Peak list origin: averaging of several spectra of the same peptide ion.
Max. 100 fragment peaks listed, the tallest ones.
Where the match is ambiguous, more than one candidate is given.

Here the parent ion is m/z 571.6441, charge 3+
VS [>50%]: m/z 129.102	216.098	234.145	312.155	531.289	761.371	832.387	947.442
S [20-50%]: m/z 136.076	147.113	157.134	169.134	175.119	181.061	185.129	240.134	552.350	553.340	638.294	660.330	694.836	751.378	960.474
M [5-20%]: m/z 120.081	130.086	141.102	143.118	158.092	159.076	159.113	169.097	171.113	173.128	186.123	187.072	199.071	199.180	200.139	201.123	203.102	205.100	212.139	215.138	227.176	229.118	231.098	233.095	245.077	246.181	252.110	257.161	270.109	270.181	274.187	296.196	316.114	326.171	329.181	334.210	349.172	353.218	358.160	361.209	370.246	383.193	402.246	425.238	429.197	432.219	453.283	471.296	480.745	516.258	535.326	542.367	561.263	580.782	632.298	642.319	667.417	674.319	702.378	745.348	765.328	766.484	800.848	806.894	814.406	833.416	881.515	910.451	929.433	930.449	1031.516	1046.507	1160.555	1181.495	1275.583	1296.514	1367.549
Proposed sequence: [+57.0215]-AKITVPVDATEEQVR (probable, 95%)
Molecular formula: C73H125N21O26
Calculated mass: 1711.9105 Da
Explained intensity: 35%
Source protein: Leucine--tRNA ligase (leuS, P07813)
Location: 812-826
Residues whose order the peaks leave open: A1-K2, V5-P6
Peaks accounted for: 120.081 -> b2-H2O++; 158.092 -> y1-NH3; 175.119 -> y1; 240.134 -> b2-NH3; 257.161 -> b2; 274.187 -> y2; 296.196 -> int VPV; 312.155 -> int PVD; 334.210 -> b6++; 353.218 -> b3-NH3; 370.246 -> b3; 383.193 -> int PVDA; 402.246 -> y3; 453.283 -> b4-H2O; 471.296 -> b4; 531.289 -> y4; 552.350 -> b5-H2O; 553.340 -> b5-NH3; 642.319 -> y5-H2O; 660.330 -> y5; 667.417 -> b6; 761.371 -> y6; 766.484 -> b7; 814.406 -> y7-H2O; 881.515 -> b8; 929.433 -> y8-H2O; 930.449 -> y8-H2O M+1; 947.442 -> y8; 1046.507 -> y9

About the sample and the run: Source organism: Escherichia coli. Peptide fragmentation: HCD.